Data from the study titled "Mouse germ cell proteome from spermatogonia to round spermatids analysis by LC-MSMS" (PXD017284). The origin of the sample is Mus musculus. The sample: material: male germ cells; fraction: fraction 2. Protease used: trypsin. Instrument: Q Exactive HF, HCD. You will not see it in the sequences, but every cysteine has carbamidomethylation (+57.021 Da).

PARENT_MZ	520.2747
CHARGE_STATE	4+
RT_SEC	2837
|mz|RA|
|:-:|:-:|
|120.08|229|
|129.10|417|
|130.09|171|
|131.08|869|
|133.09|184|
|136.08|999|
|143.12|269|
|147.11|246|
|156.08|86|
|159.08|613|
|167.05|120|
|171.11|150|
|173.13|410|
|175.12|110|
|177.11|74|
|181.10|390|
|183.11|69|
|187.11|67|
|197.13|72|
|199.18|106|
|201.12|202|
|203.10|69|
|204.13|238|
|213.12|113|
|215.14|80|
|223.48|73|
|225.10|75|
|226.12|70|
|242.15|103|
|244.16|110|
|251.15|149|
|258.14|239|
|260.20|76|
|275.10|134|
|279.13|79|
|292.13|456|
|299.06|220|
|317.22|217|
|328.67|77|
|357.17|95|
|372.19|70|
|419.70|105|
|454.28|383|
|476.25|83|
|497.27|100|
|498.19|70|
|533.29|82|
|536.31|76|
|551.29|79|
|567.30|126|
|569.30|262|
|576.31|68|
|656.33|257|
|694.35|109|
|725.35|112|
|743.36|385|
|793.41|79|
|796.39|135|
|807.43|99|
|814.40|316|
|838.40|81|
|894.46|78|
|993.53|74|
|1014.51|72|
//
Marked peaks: 147.11 (y1) | 204.13 (y2) | 317.22 (y3) | 454.28 (y4) | 569.30 (y5) | 656.33 (y6) | 328.67 (y6^2+) | 743.36 (y7) | 372.19 (y7^2+) | 814.40 (y8) | 1014.51 (y10) | 159.08 (b2) | 258.14 (b3) | 838.40 (b8) | 419.70 (b8^2+) | 476.25 (b9^2+) | 576.31 (b11^2+) | 129.10 (y1-H2O) | 130.09 (y1-NH3) | 187.11 (y2-NH3) | 725.35 (y7-H2O) | 796.39 (y8-H2O) | 567.30 (b11-H2O^2+) | 131.08 (a2) | 143.12 (internal AV-CO) | 171.11 (internal AV) | 173.13 (internal LS-CO) | 183.11 (internal LS-H2O) | 201.12 (internal LS) | 242.15 (internal AVA) | 251.15 (internal HL) | 357.17 (internal AVAD)
Call: SAVADKHELLSLASSN(deam)HLGK
Posterior probability: 99%
Modified residues: deamidation on N16 | Molecular formula: C89H148N26O31 | Share of listed intensity explained: 60% | Bonds covered: 14 of 19 | Protein match: Eukaryotic translation initiation factor 3 subunit H (Eif3h, Q91WK2) | Protein's organism: Mus musculus | Observed mass: 2077.070 Da